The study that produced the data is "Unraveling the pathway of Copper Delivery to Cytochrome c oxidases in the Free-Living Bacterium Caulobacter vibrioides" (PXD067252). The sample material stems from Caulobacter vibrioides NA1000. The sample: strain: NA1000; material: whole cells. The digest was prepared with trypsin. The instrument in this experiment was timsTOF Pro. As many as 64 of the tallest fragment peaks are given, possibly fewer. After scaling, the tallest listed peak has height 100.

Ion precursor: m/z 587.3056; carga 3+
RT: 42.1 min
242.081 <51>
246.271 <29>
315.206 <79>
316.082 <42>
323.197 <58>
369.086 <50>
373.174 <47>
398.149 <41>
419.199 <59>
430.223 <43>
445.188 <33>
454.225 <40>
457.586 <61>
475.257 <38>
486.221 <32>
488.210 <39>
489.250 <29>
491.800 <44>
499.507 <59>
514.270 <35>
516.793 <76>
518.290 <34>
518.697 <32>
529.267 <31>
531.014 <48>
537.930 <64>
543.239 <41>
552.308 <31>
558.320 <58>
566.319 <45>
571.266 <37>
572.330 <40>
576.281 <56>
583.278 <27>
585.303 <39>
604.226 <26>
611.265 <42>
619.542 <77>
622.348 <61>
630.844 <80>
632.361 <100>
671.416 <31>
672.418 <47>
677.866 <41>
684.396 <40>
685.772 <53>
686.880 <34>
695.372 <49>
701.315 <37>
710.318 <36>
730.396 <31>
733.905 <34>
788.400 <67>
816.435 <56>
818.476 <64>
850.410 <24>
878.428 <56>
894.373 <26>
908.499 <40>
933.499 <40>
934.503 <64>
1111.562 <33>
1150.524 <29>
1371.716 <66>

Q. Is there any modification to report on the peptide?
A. Modifications to report: none.

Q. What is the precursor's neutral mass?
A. 1758.895 Da, where the mass equals 3 times (m/z − 1.00728).

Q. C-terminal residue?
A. Lysine [K].

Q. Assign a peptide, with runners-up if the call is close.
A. EELQEVVDFLKDPAK - secure

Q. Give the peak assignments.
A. 315.21 = y3 | 430.22 = y4 | 475.26 = int. VDFL | 516.79 = y9²⁺ | 558.32 = y5 | 566.32 = y10²⁺ | 611.27 = b5-H2O | 630.84 = y11²⁺ | 671.42 = y6 | 818.48 = y7 | 933.50 = y8 | 1371.72 = y12-NH3

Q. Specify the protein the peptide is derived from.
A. ATP-dependent zinc metalloprotease FtsH (ftsH, B8H444), residues 161 to 175.

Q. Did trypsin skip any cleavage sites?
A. No cut occurred after K11, so the count is 1.

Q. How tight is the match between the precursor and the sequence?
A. Error -5.1 ppm vs. calculated m/z 587.3086.

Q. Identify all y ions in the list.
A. y3, y4, y5, y6, y7, y8, y9, y10 and y11.